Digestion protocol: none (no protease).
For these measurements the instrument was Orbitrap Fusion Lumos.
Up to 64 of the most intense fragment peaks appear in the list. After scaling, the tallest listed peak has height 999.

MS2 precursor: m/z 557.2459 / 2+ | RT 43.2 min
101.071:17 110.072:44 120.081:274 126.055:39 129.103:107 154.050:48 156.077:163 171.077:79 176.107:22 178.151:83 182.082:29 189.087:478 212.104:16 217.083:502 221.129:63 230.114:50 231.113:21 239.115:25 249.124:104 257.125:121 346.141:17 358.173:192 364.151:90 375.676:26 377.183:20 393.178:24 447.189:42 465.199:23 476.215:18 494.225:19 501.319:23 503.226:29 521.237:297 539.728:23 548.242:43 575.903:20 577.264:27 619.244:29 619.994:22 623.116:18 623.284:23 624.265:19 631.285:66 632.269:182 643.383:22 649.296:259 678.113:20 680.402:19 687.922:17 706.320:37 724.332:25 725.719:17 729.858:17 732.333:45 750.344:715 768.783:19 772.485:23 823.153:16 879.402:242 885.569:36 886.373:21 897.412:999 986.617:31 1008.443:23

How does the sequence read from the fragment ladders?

Neutral mass 1112.477 Da (precursor m/z 557.2459, 2+).

y series, reading in from the C-terminus, initial value water plus a proton (19.018):
y1 156.077: +137.059 = H
y2 257.125: +101.048 = T
y3 358.173: +101.048 = T
y4 521.237: +163.064 = Y
y5 649.296: +128.059 = Q
y6 750.344: +101.048 = T
y7 897.412: +147.068 = F
Subtracting the last y ion from MH+: 216.07 = tentatively D + T, or E + S, order unknown

Stepping through the b ions from the N-terminus, beginning from a proton (1.007):
b2 217.083: +216.076 = tentatively C + L/I, or D + T, or E + S, order unknown
b3 364.151: +147.068 = F
b4 465.199: +101.048 = T

Result: [gap 216.076]FTQYTTH, incomplete where a mass is shown.

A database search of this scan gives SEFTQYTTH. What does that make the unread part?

SE accounts for the 216.076 gap (calc. 216.075).
The peptide's calculated mass is 1112.477 Da.

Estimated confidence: 0.99
Peak labels: [(101.071, "imm. Q"), (110.072, "imm. H"), (120.081, "imm. F"), (156.077, "y1"), (189.087, "a2"), (212.104, "int. TQ-H2O"), (217.083, "b2"), (221.129, "int. FT-CO"), (230.114, "int. TQ"), (231.113, "int. FT-H2O"), (239.115, "y2-H2O"), (249.124, "int. FT"), (257.125, "y2"), (346.141, "b3-H2O"), (358.173, "y3"), (364.151, "b3"), (375.676, "y6^2"), (377.183, "int. FTQ"), (393.178, "int. TQY"), (447.189, "b4-H2O"), (465.199, "b4"), (494.225, "int. TQYT"), (503.226, "y4-H2O"), (521.237, "y4"), (548.242, "p-H2O^2"), (631.285, "y5-H2O"), (632.269, "y5-NH3"), (649.296, "y5"), (732.333, "y6-H2O"), (750.344, "y6"), (879.402, "y7-H2O"), (897.412, "y7"), (1008.443, "y8-H2O")]